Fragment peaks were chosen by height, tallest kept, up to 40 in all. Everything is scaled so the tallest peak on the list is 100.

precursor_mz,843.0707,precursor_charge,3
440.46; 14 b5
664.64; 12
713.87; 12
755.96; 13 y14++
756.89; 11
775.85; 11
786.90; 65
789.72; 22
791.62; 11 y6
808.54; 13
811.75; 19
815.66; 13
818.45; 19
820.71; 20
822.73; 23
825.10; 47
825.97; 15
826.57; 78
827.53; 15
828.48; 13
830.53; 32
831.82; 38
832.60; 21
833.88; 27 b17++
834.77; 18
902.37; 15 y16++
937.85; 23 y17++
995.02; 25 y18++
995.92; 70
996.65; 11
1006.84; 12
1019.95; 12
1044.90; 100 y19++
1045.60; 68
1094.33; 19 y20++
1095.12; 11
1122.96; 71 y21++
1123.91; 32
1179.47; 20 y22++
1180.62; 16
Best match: VALGVVDAEYGM[Oxidation]GTANTAMVYHNK
P(correct): 65%
Other possibilities: VALGVVDAEYGMGTANTAM[Oxidation]VYHNK (confidence 20%)

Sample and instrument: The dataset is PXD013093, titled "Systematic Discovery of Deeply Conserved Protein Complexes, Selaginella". Species: Selaginella moellendorffii. Recorded for this sample: run type: fraction series; material: green tissue; extract: native protein extract, size exclusion chromatography; fraction: SEC fraction 12. enzyme=trypsin. Acquisition was done on Orbitrap Fusion Lumos. The fragment scans are low resolution (about ±0.5 m/z).